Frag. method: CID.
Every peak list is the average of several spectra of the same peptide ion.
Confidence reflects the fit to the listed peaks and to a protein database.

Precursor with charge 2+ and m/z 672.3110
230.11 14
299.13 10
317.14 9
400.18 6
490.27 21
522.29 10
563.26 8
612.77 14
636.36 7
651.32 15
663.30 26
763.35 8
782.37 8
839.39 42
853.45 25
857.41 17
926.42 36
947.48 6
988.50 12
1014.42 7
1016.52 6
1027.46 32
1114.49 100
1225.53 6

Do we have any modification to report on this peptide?
No modifications to list.

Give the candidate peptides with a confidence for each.
TQSTSGMEDLFK, confident

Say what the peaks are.
230.11 [b2], 299.13 [b3-H2O], 317.14 [b3], 400.18 [b4-H2O], 522.29 [y4], 612.77 [y11-H2O 2+], 651.32 [y5], 663.30 [p-H2O 2+], 782.37 [y6], 839.39 [y7], 926.42 [y8], 1027.46 [y9], 1114.49 [y10], 1225.53 [y11-NH3]

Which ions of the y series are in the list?
y4, y5, y6, y7, y8, y9 and y10.

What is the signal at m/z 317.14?
At m/z 317.14 the ion is b3, which denotes the first 3 residues (TQS), charge 1+.

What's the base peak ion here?
Peak at m/z 1114.49, assigned y10: the last 10 residues (STSGMEDLFK), charge 1+.